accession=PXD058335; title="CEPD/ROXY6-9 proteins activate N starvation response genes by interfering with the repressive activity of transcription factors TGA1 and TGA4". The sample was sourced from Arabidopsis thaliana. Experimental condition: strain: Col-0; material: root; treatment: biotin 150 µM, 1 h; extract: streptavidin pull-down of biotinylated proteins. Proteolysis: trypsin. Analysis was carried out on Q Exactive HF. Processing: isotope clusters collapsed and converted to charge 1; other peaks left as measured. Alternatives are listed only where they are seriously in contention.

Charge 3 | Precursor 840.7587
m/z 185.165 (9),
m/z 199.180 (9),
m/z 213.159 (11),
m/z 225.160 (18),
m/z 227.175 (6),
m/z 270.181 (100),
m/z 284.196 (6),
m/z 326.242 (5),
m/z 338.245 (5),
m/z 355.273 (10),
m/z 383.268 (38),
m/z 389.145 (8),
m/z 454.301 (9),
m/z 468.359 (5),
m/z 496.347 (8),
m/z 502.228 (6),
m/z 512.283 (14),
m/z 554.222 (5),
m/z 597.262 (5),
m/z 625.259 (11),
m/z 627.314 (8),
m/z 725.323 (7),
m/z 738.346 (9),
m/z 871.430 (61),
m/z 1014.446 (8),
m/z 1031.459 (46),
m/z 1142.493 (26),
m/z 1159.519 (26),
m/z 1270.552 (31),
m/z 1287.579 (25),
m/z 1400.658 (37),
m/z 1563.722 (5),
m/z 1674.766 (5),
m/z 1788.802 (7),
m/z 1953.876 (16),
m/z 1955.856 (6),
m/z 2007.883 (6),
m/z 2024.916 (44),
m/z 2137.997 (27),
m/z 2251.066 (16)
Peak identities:
| m/z | ion |
|---|---|
| 270.181 | b3 |
| 871.430 | y7 |
| 1031.459 | y8 |
| 2024.916 | y16 |
| 383.268 | b4 |
| 1400.658 | y11 |
| 1270.552 | y10-NH3 |
| 1142.493 | y9-NH3 |
| 1159.519 | y9 |
| 1287.579 | y10 |
| 2251.066 | y18 |
| 1953.876 | y15 |
| 512.283 | y4 |
| 213.159 | LV internal |
| 185.165 | LV-CO internal |
| 199.180 | LI-CO internal |
| 496.347 | b5 |
| 627.314 | y5 |
| 725.323 | PFDEHV internal |
| 1788.802 | y14-H2O |
| 2007.883 | y16-NH3 |
| 227.175 | LI internal |
| 1563.722 | y12 |
| 554.222 | FS(+27.99)QY internal |
| 1674.766 | y13-NH3 |
| 326.242 | LVL internal |
Potential peptides:
- GLVLIAFS(+27.99)QYLQQC(+57.02)PFDEHVK: fairly confident, 85%
- none of these: doubtful, 15%
Formula: C116H174N28O33S; Calculated mass: 2519.2519 Da; Error: +0.9 ppm; Protein: Albumin (ALB, P02769); Position in protein: 45-65; Organism: Bos taurus; Precursor neutral mass: 2519.254 Da